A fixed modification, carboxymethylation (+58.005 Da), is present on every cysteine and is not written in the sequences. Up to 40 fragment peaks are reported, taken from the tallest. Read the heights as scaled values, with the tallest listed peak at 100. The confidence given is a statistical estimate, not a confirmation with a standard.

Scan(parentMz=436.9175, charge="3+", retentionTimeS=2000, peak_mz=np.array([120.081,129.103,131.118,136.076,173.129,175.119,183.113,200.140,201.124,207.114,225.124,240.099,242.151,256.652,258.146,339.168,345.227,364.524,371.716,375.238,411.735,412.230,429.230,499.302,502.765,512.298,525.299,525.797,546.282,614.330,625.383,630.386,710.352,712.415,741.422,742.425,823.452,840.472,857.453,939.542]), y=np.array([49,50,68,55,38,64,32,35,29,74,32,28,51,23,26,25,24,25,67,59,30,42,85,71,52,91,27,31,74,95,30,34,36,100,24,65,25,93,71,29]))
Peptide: LQQVQSLHSLR
Est. probability: 99%
Mods: none
Calculated monoisotopic mass: 1307.7310 Da
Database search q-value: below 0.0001
From protein: DNA fragmentation factor subunit alpha (Dffa, O54786)
Residues: 297-307
Species: Mus musculus
Observed mass: 1307.731 Da
Residues whose order the peaks leave open: L1-Q2, S9-L10
Interpreted peaks:
ion	m/z
y1	175.119
b2-NH3	225.124
b2	242.151
y4++	256.652
y3	375.238
y7-H2O++	411.735
y7-NH3++	412.230
b9-NH3++	502.765
y4	512.298
y9-H2O++	525.299
y9-NH3++	525.797
y5	625.383
y6	712.415
y7-NH3	823.452
y7	840.472
y8	939.542

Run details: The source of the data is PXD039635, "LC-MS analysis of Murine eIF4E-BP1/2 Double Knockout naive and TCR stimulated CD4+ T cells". Organism of origin: Mus musculus. The sample: material: CD4+ T cells. Peptides were generated by digestion with trypsin. Tandem mass spectra were obtained on Orbitrap Fusion.